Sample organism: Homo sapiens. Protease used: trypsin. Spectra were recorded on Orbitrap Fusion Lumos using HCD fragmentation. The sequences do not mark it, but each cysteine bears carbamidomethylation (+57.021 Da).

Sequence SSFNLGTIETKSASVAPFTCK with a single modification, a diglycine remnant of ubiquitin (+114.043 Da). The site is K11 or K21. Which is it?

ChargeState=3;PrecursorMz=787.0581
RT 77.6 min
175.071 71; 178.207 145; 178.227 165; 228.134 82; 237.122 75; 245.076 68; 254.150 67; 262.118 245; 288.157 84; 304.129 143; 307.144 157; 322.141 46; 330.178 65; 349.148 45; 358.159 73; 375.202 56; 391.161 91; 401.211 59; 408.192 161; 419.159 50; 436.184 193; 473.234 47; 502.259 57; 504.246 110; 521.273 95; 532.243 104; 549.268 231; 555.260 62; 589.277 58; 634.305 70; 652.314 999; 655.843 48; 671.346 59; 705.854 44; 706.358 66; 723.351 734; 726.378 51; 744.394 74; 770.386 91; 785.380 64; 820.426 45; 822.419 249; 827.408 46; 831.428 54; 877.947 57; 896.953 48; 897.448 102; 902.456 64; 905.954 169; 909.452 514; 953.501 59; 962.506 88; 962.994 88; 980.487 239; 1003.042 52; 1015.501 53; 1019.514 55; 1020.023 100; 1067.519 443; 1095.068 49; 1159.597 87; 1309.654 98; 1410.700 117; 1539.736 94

It is on K11, making the peptide SSFNLGTIETK(gg)SASVAPFTCK. y5 at 652.314, y6 at 723.351 and y8 at 909.452 can be matched with the modification on K11, but not with it on K21.

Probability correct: 99%
Marked peaks: 175.071 b2, 228.134 int NL, 262.118 int FN, 304.129 b3-H2O, 307.144 y2, 322.141 b3, 330.178 int K(gg)S, 375.202 int FNL, 391.161 y3-NH3, 408.192 y3, 419.159 b4-NH3, 436.184 b4, 473.234 int ETK(gg), 521.273 a5, 532.243 b5-NH3, 549.268 b5, 555.260 y4, 634.305 y5-H2O, 652.314 y5, 705.854 y12 2+, 706.358 y12 2+ isotope, 723.351 y6, 770.386 y13 2+, 820.426 b8, 822.419 y7, 896.953 y16-H2O 2+, 897.448 y16-NH3 2+, 905.954 y16 2+, 909.452 y8, 953.501 y17-H2O 2+, 962.506 y17 2+, 980.487 y9, 1019.514 y18 2+, 1020.023 y18 2+ isotope, 1067.519 y10, 1309.654 y11, 1410.700 y12, 1539.736 y13